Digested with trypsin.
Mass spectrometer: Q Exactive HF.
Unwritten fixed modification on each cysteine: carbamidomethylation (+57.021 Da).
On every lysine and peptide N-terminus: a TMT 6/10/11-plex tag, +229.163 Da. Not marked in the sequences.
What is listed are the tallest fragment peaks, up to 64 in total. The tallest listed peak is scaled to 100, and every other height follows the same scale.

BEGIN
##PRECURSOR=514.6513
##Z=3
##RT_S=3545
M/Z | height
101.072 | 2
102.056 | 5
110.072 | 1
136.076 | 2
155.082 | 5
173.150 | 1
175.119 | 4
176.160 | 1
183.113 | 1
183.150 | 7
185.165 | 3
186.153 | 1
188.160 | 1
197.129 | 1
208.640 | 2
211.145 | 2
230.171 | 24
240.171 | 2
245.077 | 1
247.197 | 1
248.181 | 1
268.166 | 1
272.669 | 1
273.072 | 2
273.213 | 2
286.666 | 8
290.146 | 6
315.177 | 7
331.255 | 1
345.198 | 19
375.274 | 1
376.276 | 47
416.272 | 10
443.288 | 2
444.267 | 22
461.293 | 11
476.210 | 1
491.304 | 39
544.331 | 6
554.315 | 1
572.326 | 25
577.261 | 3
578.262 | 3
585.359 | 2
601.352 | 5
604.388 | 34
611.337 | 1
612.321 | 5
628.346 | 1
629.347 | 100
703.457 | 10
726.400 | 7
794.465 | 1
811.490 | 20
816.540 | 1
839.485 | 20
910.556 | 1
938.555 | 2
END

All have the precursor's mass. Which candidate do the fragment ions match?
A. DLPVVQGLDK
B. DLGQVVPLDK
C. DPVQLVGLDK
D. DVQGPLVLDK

D
Matched b and y fragment ions: 5 for A, 5 for B, 5 for C and 12 for D.

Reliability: 99%
Marked peaks:
629.35 b4
376.28 y1
491.30 y2
604.39 y3
572.33 b3
230.17 whole tag
444.27 b2
839.49 b6
811.49 a6
345.20 b1
703.46 y4
416.27 a2
183.15 internal PL-CO
726.40 b5
544.33 a3
155.08 internal GP
601.35 a4
612.32 b4-NH3
211.15 internal PL
101.07 imm(Q)
938.56 b7
910.56 a7
554.32 b3-H2O
816.54 y5
268.17 internal GPL
611.34 b4-H2O